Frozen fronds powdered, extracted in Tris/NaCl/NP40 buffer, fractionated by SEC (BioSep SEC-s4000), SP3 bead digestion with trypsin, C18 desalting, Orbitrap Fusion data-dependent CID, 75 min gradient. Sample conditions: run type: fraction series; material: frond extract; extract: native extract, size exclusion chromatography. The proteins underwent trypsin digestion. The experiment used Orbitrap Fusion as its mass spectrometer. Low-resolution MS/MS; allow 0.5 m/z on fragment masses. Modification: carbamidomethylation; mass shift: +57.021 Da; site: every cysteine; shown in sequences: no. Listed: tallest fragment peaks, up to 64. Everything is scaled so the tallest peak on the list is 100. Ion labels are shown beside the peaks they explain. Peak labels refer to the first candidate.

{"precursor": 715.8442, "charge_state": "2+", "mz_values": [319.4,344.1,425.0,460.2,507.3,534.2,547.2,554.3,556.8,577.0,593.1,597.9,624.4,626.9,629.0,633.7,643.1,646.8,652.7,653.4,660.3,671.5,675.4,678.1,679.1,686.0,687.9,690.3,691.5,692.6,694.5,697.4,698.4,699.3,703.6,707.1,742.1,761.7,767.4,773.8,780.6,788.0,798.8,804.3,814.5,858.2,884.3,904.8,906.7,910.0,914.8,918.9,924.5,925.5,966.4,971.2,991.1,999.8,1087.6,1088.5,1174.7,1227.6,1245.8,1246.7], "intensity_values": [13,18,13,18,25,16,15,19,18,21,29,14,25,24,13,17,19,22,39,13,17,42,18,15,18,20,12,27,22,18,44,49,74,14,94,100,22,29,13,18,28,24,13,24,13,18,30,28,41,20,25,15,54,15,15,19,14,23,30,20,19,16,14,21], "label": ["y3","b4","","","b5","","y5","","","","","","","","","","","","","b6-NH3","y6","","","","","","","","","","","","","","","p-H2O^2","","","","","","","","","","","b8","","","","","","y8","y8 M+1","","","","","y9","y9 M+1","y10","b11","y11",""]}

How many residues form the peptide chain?
13 residues in total.

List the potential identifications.
GQASYYTIEVDGK
P(correct): 0.99

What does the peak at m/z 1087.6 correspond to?
At m/z 1087.6 the ion is y9, which denotes the last 9 residues (YYTIEVDGK), charge 1+.

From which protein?
DUF427 domain-containing protein (KP509_12G031600, A0A8T2TKG4), residues 51 to 63.